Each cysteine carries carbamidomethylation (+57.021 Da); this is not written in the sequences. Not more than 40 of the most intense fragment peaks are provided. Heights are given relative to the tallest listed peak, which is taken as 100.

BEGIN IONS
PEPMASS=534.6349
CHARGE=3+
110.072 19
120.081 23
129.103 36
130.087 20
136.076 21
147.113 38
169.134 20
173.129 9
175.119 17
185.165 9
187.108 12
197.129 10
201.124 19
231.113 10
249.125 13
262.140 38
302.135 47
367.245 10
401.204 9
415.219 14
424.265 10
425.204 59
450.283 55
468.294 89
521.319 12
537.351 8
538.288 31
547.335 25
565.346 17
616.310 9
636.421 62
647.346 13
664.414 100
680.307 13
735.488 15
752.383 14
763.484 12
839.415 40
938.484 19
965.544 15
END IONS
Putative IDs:
- RPLTPVVSDVIYDK (confidence 0.99)
Molecular formula: C73H120N18O22
Precursor mass error: +0.3 ppm
Share of listed intensity explained: 84%
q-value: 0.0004
Fragment ions: y1-H2O (129.10), y1-NH3 (130.09), imm. Y (136.08), y1 (147.11), int(PV-CO) (169.13), b3-H2O^2 (175.12), int(VS) (187.11), int(PV) (197.13), y2 (262.14), int(VSD) (302.14), b3 (367.25), int(VVSD) (401.20), int(SDVI) (415.22), y3 (425.20), b4-H2O (450.28), b4 (468.29), a5 (537.35), y4 (538.29), b5-H2O (547.34), b5 (565.35), a6 (636.42), b6 (664.41), a7 (735.49), y6 (752.38), b7 (763.48), y7 (839.42), y8 (938.48), b9 (965.54)

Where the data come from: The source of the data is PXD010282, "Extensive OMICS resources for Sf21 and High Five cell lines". Organisms in this study: Spodoptera frugiperda and Trichoplusia ni. Sample conditions: strain: Sf21; material: cells; extract: tryptic peptides, high pH reversed-phase prefractionated; method: MaxQuant Andromeda peak list, HCD FTMS. Enzyme used for proteolysis: trypsin. Note that fragments of known charge are reported as if singly charged.